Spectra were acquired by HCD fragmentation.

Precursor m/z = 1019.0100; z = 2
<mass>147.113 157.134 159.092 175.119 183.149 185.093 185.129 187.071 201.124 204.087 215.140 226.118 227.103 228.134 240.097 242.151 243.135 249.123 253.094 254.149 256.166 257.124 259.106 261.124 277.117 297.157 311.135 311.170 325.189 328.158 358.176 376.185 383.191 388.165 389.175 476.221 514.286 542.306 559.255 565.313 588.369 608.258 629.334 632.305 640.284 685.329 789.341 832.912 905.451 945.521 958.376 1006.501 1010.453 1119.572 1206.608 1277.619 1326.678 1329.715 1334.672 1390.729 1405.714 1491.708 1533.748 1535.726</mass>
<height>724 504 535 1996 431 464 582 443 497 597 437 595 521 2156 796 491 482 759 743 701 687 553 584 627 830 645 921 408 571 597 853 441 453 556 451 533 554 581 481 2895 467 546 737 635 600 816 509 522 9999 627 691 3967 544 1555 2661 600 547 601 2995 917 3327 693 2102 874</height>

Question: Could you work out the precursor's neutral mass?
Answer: 2036.005 Da. Working: subtract the proton mass 1.00728 from the m/z, then multiply by 2.

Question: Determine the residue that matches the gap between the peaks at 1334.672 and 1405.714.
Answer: A residue mass of 71.037, that of alanine (A), matches the observed gap of 71.042.

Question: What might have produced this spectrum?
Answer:
1) EFVQQAQSLTPQDYNLR	99%

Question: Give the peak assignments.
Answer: y1+ at 175.119, internal SL at 201.124, internal LT at 215.140, internal PQ at 226.118, internal VQ at 228.134, a2+ at 249.123, internal QQ at 257.124, b2-H2O+ at 259.106, b2+ at 277.117, b3-H2O+ at 358.176, b3+ at 376.185, y4+ at 565.313, b5+ at 632.305, b6-H2O+ at 685.329, y7+ at 905.451, y8+ at 1006.501, y9+ at 1119.572, y10+ at 1206.608, y11+ at 1334.672, y12+ at 1405.714, y13+ at 1533.748

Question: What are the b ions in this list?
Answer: b2, b3 and b5.

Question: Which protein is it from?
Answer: Protein PRRC1 (PRRC1, Q96M27), residues 372 to 388.